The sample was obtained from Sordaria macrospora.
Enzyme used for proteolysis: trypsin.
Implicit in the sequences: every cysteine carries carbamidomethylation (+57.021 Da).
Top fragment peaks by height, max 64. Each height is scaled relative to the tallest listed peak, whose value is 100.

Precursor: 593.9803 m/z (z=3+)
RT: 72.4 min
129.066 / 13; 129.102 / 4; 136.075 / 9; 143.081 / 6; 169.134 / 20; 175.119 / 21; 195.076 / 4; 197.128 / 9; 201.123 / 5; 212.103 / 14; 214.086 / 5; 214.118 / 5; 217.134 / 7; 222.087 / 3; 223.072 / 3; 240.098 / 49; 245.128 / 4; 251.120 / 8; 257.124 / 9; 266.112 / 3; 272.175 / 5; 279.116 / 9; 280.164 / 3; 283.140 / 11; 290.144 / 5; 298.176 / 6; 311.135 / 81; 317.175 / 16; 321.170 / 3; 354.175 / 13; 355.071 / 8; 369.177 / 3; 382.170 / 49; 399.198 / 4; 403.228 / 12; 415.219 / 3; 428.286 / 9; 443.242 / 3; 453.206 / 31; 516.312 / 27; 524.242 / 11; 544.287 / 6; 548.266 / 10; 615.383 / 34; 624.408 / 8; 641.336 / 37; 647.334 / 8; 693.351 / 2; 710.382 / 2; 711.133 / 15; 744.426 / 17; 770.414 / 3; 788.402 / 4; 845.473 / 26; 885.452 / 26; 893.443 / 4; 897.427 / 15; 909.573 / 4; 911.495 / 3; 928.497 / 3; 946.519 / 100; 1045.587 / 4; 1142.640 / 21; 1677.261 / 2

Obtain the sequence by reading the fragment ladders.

Precursor (3+) at m/z 593.9803: neutral mass 1778.919 Da.

The y series is read from the C-terminus and starts from water plus a proton (19.018):
y1 175.119: +156.101 = R
y2 290.144: +115.025 = D
y3 403.228: +113.084 = L/I
y4 516.312: +113.084 = L/I
y5 615.383: +99.071 = V
y6 744.426: +129.043 = E
y7 845.473: +101.047 = T
y8 946.519: +101.046 = T
y9 1045.587: +99.068 = V
y10 1142.640: +97.053 = P
Delta mass, final y ion to intact peptide (MH+): 637.29 = a gap, not read here

b-ion ladder, read starting at the N-terminus, from a single proton (1.007):
b ion 240.098: +239.091 = a gap, not read here
b ion 311.135: +71.037 = A
b ion 382.170: +71.035 = A
b ion 453.206: +71.036 = A
b ion 524.242: +71.036 = A

Given the precursor mass, the b ion at 524.242 and the y ion at 1142.640 break bonds that are 114.05 apart: N

The steps fix [gap 239.091]AAAANPVTTEVLLDR, where a mass stands for residues that they leave open. Each L may be isoleucine.

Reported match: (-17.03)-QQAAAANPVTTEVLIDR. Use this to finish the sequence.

(-17.03)-QQ accounts for the 239.091 gap (calc. 239.091).
The peptide's calculated mass is 1778.916 Da.

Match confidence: 0.99
Assigned peaks:
y1: 175.119
y2: 290.144
y3: 403.228
y4: 516.312
y5: 615.383
y6: 744.426
y7: 845.473
y8: 946.519
y9: 1045.587
y10: 1142.640
b2: 240.098
b3: 311.135
b4: 382.170
b5: 453.206
b6: 524.242
y8-H2O: 928.497
b2-H2O: 222.087
b2-NH3: 223.072
a2: 212.103
a3: 283.140
a4: 354.175
internal AA: 143.081
internal PV-CO: 169.134
internal PV: 197.128
internal VT: 201.123
internal AAA: 214.118
internal AAN: 257.124
internal PVT-H2O: 280.164
internal PVT: 298.176
Likely co-fragmented peptide: WLTLQQISYVDQTGK (3+), giving y5 548.266, y6 647.334, b6 770.414, y8 897.427